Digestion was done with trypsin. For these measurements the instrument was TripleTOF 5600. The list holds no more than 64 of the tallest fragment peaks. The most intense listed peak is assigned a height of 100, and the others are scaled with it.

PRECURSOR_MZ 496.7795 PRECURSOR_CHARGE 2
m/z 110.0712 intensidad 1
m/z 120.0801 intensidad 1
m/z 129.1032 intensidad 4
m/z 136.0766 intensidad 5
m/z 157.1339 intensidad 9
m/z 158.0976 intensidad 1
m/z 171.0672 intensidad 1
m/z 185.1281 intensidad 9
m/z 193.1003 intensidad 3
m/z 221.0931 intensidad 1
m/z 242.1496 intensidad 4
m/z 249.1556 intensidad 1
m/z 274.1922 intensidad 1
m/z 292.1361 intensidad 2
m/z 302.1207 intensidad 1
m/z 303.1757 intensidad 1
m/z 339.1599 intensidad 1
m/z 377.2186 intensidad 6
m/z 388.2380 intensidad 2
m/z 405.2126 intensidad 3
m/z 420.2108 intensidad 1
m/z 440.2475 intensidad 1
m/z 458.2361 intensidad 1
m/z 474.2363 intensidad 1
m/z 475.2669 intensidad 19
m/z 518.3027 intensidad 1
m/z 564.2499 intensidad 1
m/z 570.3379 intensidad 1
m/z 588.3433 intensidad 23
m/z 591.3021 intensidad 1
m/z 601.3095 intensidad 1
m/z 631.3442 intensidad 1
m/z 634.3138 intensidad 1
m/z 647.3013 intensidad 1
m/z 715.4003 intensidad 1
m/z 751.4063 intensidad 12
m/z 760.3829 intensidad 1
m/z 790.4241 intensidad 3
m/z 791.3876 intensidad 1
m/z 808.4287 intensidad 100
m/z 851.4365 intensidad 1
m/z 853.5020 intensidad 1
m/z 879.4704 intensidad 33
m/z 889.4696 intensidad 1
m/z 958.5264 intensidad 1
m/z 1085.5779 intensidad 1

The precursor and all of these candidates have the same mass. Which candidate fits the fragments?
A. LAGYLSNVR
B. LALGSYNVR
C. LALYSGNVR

A fits best. Ion types: b and y; matched: 11 for A, 5 for B and 5 for C.

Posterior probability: 0.99
Marked peaks: 136.0766 Y immonium; 157.1339 a2; 185.1281 b2; 221.0931 int GY; 242.1496 b3; 274.1922 y2; 377.2186 a4; 388.2380 y3; 405.2126 b4; 458.2361 y4-NH3; 475.2669 y4; 518.3027 b5; 570.3379 y5-H2O; 588.3433 y5; 751.4063 y6; 790.4241 y7-H2O; 808.4287 y7; 879.4704 y8